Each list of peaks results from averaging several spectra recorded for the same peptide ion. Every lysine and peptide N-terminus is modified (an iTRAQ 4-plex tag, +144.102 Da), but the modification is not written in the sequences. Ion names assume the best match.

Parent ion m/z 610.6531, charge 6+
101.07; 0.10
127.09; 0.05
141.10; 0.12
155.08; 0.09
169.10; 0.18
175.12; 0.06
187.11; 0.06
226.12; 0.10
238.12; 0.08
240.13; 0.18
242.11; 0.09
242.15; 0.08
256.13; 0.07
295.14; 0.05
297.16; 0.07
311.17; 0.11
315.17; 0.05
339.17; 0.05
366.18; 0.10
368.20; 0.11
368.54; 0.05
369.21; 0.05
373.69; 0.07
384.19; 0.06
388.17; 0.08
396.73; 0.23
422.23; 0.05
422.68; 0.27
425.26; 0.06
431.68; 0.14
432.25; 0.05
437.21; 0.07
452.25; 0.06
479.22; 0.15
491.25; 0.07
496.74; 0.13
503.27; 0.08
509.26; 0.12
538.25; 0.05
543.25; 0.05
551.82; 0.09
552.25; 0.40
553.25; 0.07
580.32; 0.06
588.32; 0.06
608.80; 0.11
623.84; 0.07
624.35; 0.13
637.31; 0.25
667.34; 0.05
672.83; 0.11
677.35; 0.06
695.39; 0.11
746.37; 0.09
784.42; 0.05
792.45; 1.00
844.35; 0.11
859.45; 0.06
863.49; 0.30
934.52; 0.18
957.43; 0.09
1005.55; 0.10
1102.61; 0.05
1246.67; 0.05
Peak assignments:
* 792.45 = y7
* 552.25 = b9^2
* 863.49 = y8
* 422.68 = b7-H2O^2
* 637.31 = b11^2
* 396.73 = y7^2
* 169.10 = int(PA)
* 240.13 = int(PAA)
* 934.52 = y9
* 479.22 = b8-H2O^2
* 431.68 = b7^2
* 624.35 = y5
* 141.10 = int(PA-CO)
* 509.26 = b4-H3PO4
* 368.20 = y11^3
* 672.83 = b12^2
* 311.17 = int(PAAA)
* 608.80 = b10^2
* 844.35 = b7-H2O
* 695.39 = y6
* 1005.55 = y10
* 101.07 = Q immonium
* 226.12 = int(GPA)
* 155.08 = int(PG)
* 551.82 = y11^2
* 957.43 = b8-H2O
* 242.11 = int(SPG)
* 238.12 = int(PAS-H2O)
* 242.15 = int(LQ)
* 388.17 = b6^2
* 297.16 = int(GPAA)
* 623.84 = y13^2
* 256.13 = int(PAS)
* 175.12 = y1
* 187.11 = int(VS)
* 677.35 = b6-H3PO4
* 425.26 = y3
* 580.32 = y12^2
* 588.32 = b11-H3PO4^2
* 368.54 = y11^3 13C
* 1246.67 = y13
* 127.09 = int(PG-CO)
* 369.21 = int(PASL)
* 432.25 = y8^2
* 1102.61 = y11
* 422.23 = b3-H2O
* 315.17 = int(GAVS)
* 543.25 = b9-H2O^2
Peptide call: AHSS[Phospho]PASLQLGAVSPGTLTASGVVSGPAAAPAAQHLR, probability 55% or AHS[Phospho]SPASLQLGAVSPGTLTASGVVSGPAAAPAAQHLR, probability 40%
From protein: Transcriptional coactivator YAP1 (Yap1, P46938)
Residues: 110-146

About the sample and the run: Sample organism: Mus musculus. Peptide fragmentation: HCD.